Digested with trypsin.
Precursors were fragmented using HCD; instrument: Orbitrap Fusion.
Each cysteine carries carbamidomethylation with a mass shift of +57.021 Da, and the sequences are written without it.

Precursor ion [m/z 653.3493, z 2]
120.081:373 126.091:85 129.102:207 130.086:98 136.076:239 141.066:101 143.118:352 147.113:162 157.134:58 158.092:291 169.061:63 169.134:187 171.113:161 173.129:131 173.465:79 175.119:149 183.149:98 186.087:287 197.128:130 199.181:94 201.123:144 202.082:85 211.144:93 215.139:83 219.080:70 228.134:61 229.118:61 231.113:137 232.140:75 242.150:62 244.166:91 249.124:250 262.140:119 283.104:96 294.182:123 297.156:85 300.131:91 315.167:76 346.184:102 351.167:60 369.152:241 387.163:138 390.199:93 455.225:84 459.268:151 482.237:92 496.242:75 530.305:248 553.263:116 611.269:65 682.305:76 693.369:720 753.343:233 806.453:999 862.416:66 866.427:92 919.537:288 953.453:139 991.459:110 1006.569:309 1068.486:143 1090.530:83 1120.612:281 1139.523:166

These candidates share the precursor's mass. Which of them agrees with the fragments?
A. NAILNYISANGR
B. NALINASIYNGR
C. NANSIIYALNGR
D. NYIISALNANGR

Selected: C, NANSIIYALNGR.

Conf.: firm
What each peak is:
  136.076 immonium Y
  158.092 a2
  169.061 b2-NH3
  173.129 int. SI-CO
  175.119 y1
  186.087 b2
  201.123 int. SI
  202.082 int. NS
  228.134 int. LN
  232.140 y2
  283.104 b3-NH3
  297.156 int. NSI-H2O
  300.131 b3
  315.167 int. NSI
  346.184 y3
  369.152 b4-H2O
  387.163 b4
  459.268 y4
  482.237 b5-H2O
  530.305 y5
  693.369 y6
  806.453 y7
  919.537 y8
  1006.569 y9
  1120.612 y10